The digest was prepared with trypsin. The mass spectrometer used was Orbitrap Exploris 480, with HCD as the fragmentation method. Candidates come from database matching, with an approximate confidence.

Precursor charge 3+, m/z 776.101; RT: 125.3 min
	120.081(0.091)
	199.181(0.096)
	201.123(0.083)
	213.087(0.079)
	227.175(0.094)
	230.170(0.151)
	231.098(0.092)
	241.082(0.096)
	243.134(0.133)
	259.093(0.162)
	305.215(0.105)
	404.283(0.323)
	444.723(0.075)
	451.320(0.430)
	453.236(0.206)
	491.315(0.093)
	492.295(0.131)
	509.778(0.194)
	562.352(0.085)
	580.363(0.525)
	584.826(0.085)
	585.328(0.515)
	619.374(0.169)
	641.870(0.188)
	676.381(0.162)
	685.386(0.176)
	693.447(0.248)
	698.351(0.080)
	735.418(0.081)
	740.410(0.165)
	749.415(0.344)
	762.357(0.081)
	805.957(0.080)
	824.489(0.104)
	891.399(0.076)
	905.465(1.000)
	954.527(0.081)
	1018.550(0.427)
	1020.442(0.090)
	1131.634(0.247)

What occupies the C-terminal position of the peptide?
Residue: lysine (K).

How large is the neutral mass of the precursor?
2325.281 Da, from (m/z − 1.00728) × 3.

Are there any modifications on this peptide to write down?
Yes, a TMTpro tag on the N-terminus and a TMTpro tag on K15.

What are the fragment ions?
451.32 y1+
580.36 y2+
693.45 y3+
824.49 y4+
404.28 b1+
491.32 b2+
619.37 b3+
905.47 b6+
1018.55 b7+
1131.63 b8+
562.35 y2-H2O+
199.18 internal IL-CO
227.18 internal IL
231.10 internal EE-CO
241.08 internal EE-H2O
243.13 internal IE
259.09 internal EE
305.22 cleaved tag

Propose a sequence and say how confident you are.
[TMTpro]-VSQNGDILIEEMIEK[TMTpro] 99%

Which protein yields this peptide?
Nesprin-1 (SYNE1, Q8NF91), residues 7803 to 7817.

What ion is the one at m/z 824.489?
That peak, m/z 824.489, is y4+: the last 4 residues (MIEK), charge 1+.

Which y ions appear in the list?
y1, y2, y3 and y4.

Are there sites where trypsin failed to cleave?
There are none.